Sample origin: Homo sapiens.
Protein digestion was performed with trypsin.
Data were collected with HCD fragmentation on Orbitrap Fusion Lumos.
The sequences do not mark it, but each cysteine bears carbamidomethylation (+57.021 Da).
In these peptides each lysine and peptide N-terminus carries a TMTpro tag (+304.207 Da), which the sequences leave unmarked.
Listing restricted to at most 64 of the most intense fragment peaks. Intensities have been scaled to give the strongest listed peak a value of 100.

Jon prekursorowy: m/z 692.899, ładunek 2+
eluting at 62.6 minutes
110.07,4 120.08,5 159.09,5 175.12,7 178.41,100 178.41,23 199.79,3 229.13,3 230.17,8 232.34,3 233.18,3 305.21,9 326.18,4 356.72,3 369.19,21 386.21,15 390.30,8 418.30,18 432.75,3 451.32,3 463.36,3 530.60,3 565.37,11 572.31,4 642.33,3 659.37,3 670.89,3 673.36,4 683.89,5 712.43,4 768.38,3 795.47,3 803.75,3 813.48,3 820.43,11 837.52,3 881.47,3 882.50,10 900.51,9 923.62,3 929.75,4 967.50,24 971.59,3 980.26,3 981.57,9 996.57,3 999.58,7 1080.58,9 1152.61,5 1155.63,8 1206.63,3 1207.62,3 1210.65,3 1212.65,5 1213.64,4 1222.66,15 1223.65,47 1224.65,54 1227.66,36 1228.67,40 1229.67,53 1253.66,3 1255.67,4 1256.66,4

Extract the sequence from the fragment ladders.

Precursor: m/z 692.899; charge: 2+; neutral mass: 1383.783 Da.

Reading from the C-terminal end, the y series starts at water plus a proton (19.018):
y1 175.12: +156.10 = R
y(n) 386.21: +211.09 = a gap that could be N + P
y(n) 572.31: +186.10 = a gap that could be S + V
y(n) 673.36: +101.05 = T
y(n) 820.43: +147.07 = F
y(n) 967.50: +147.07 = F
End of the y ladder to MH+: 417.29 = L/I with the terminal +304.21

b ions: N-terminus first, starting mass one proton (1.007):
b1 418.30: +417.29 = L/I with the terminal +304.21
b2 565.37: +147.07 = F
b3 712.43: +147.06 = F
b4 813.48: +101.05 = T
b5 900.51: +87.03 = S
b6 999.58: +99.07 = V

From these steps alone: LFFTSV<gap 211.09>R. Read L as L or I.

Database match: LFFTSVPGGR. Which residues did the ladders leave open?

The gap of 211.09 is PGG, calculated 211.096.
Its calculated mass is 1383.784 Da, and the precursor gives 1383.783.

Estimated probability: 0.99
Peak annotations:
| m/z | ion |
|---|---|
| 120.08 | immonium F |
| 175.12 | y1 |
| 305.21 | intact tag |
| 369.19 | y4-NH3 |
| 386.21 | y4 |
| 390.30 | a1 |
| 418.30 | b1 |
| 565.37 | b2 |
| 572.31 | y6 |
| 673.36 | y7 |
| 683.89 | p-H2O^2 |
| 712.43 | b3 |
| 795.47 | b4-H2O |
| 813.48 | b4 |
| 820.43 | y8 |
| 882.50 | b5-H2O |
| 900.51 | b5 |
| 967.50 | y9 |
| 971.59 | a6 |
| 981.57 | b6-H2O |
| 999.58 | b6 |